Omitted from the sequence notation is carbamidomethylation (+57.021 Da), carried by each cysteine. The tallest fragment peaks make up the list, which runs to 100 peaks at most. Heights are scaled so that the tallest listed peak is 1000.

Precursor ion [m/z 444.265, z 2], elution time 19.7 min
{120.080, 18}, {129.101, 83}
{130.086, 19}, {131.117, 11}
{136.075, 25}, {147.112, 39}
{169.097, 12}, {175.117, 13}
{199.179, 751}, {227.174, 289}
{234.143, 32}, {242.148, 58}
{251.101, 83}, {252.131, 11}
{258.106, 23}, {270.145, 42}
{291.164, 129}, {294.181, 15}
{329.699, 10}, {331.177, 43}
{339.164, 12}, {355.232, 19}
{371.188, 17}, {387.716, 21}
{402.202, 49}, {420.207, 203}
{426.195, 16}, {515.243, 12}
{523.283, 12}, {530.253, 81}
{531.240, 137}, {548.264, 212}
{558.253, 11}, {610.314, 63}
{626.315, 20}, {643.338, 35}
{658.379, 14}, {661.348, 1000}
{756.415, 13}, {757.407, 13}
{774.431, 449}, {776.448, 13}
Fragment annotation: 147.112 = y1, 234.143 = y2, 291.164 = y3, 420.207 = y4, 548.264 = y5, 661.348 = y6, 331.177 = y6++, 774.431 = y7, 387.716 = y7++, 227.174 = b2, 129.101 = y1-H2O, 130.086 = y1-NH3, 530.253 = y5-H2O, 531.240 = y5-NH3, 643.338 = y6-H2O, 756.415 = y7-H2O, 757.407 = y7-NH3, 199.179 = a2, 242.148 = IQ internal, 258.106 = QE internal, 355.232 = LIQ internal, 371.188 = IQE internal
Best candidate: ILIQEGSK
Estimated confidence: 98%
Modified residues: none
Bond coverage: 7 of 7
Precursor neutral mass: 886.515 Da

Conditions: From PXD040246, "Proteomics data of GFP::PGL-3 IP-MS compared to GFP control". Species of origin: Caenorhabditis elegans. Experimental condition: material: embryos; treatment: heat stress (26 °C); extract: GFP-Trap immunoprecipitation. Proteins were subjected to digestion with trypsin. Fragmentation: HCD; instrument: Orbitrap Exploris 480.